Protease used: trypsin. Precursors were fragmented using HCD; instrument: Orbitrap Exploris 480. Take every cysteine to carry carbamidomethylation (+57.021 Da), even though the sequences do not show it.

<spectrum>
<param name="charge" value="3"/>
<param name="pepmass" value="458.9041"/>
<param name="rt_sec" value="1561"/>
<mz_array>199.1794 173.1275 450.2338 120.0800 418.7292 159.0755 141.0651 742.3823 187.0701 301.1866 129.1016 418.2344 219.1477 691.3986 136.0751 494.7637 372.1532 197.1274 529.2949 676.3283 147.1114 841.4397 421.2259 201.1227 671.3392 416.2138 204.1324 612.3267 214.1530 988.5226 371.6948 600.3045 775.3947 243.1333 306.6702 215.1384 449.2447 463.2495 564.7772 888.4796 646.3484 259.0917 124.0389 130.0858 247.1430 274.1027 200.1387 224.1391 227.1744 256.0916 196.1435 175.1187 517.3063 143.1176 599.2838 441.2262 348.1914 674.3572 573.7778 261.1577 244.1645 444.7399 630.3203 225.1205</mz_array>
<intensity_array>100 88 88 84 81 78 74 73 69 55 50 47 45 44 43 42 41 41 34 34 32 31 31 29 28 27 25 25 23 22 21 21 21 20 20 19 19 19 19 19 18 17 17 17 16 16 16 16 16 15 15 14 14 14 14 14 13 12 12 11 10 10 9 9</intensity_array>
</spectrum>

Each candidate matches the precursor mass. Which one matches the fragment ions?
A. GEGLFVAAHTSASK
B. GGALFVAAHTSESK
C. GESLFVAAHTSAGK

The answer is C.

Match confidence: 99%
Peak labels: 147.11 = y1 | 204.13 = y2 | 463.25 = y5 | 600.30 = y6 | 671.34 = y7 | 742.38 = y8 | 371.69 = y8^2 | 841.44 = y9 | 421.23 = y9^2 | 988.52 = y10 | 494.76 = y10^2 | 187.07 = b2 | 274.10 = b3 | 775.39 = b8 | 129.10 = y1-H2O | 130.09 = y1-NH3 | 256.09 = b3-H2O | 159.08 = a2 | 348.19 = internal SLF | 120.08 = imm. F